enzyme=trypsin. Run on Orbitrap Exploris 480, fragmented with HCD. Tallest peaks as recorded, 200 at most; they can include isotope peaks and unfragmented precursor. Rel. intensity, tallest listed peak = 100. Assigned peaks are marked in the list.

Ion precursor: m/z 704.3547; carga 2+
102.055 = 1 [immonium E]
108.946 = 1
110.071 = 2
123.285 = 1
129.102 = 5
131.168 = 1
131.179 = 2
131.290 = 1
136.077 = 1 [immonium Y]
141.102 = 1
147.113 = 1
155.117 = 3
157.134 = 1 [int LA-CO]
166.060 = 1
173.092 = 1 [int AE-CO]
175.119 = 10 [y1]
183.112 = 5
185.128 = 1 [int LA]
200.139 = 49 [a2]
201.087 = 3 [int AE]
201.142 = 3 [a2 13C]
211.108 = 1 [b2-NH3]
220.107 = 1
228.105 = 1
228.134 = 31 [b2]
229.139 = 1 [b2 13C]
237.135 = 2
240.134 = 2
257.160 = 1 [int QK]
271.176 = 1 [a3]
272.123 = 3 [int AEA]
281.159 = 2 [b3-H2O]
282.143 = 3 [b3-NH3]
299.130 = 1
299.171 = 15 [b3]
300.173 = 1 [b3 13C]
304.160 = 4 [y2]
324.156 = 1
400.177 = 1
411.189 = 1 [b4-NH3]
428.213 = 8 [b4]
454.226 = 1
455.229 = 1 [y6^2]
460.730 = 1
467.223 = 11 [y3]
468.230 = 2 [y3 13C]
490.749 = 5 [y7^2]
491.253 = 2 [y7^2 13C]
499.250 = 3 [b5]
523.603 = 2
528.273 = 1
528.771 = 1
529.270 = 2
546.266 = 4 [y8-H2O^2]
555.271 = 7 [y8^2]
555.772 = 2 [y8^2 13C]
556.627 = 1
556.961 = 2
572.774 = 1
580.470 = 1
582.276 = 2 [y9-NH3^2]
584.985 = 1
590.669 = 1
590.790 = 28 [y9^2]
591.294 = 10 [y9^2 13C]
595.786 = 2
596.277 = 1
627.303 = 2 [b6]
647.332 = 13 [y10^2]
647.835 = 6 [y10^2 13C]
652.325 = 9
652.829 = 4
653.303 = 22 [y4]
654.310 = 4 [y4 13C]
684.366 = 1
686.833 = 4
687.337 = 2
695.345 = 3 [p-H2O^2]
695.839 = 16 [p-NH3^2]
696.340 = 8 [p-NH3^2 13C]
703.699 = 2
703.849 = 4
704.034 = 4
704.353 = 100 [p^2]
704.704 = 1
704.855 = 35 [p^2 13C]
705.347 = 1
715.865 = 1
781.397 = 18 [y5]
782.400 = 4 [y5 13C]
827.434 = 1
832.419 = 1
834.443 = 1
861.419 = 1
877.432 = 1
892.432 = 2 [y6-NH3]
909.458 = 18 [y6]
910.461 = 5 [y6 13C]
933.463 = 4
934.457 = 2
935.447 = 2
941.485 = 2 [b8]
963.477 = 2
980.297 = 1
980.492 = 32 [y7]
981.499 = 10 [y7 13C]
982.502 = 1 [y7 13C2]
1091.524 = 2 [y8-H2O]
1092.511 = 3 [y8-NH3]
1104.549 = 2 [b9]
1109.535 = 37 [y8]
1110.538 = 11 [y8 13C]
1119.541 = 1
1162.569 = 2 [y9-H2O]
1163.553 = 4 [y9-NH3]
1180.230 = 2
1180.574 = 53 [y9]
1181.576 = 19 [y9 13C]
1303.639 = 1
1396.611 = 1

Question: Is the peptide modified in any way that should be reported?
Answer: None to report.

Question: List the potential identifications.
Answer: NLAEAQKWYER
Assignment confidence: near certain